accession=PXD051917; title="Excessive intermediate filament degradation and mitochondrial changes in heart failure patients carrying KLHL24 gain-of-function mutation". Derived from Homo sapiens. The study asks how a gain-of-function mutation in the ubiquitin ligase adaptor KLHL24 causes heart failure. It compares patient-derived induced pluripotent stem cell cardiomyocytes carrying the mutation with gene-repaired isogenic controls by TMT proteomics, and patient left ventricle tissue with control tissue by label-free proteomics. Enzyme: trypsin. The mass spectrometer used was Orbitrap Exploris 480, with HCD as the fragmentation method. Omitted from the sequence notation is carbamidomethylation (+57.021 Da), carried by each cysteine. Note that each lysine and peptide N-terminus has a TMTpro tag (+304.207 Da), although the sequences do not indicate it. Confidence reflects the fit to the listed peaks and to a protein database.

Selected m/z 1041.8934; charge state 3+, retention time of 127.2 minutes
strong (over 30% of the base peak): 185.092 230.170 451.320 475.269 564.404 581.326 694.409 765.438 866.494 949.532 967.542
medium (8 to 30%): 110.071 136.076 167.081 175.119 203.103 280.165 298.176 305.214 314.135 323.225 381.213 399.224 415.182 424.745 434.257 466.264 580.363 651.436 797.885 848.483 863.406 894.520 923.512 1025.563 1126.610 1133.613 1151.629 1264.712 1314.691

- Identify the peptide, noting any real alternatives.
  * EFIATTPSITTETISTTMENSLK (prob. 0.99)

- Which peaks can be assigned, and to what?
  * 167.08 = int(PS-H2O)
* 185.09 = int(PS)
* 203.10 = int(TT)
* 280.17 = int(PSI-H2O)
* 298.18 = int(PSI)
* 305.21 = whole tag
* 399.22 = int(TPSI)
* 434.26 = b1
* 451.32 = y1
* 564.40 = y2
* 581.33 = b2
* 651.44 = y3
* 694.41 = b3
* 848.48 = b5-H2O
* 866.49 = b5
* 894.52 = y5
* 949.53 = b6-H2O
* 967.54 = b6
* 1025.56 = y6
* 1126.61 = y7
* 1133.61 = b8-H2O
* 1151.63 = b8
* 1264.71 = b9
* 1314.69 = y9